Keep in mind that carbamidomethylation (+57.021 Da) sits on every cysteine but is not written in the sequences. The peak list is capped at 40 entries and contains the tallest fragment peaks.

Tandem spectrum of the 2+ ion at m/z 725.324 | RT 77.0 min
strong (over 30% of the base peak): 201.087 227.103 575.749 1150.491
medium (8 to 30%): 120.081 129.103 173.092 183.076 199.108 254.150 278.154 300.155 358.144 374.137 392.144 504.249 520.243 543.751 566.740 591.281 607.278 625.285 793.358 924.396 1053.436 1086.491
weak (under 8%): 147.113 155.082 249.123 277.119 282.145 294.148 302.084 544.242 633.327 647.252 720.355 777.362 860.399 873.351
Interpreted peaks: 147.113 -> y1 +K | 278.154 -> y2 +M | 504.249 -> y4 +PE | 591.281 -> y5 +S | 777.362 -> y6 +W | 924.396 -> y7 +M(ox) | 1053.436 -> y8 +E | 1150.491 -> y9 +P | 575.749 -> y9++ | 625.285 -> y10++ +V | 201.087 -> b2 +EA | 300.155 -> b3 +V | 129.103 -> y1-H2O | 860.399 -> y7-CH4SO | 1086.491 -> y9-CH4SO | 543.751 -> y9-CH4SO++ | 566.740 -> y9-H2O++ | 183.076 -> b2-H2O | 282.145 -> b3-H2O | 173.092 -> a2 | 199.108 -> internal-PE-CO | 227.103 -> internal-PE | 358.144 -> internal-PEM | 374.137 -> internal-PEM(ox) | 647.252 -> internal-PEM(ox)WS
ID: EAVPEM(ox)WSPEMK (70%); alternatively EAVPEMWSPEM(ox)K (25%)
Protein match: Anaerobic nitrite reductase AHB1 (AHB1, O24520)
Residues: 127-138
Organism: Arabidopsis thaliana

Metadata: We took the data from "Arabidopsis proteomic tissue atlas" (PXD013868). Species of origin: Arabidopsis thaliana. Conditions of this sample: strain: Columbia-0; genotype: wild type. Proteins were subjected to digestion with trypsin. Spectra were acquired by HCD fragmentation; the instrument was Q Exactive HF.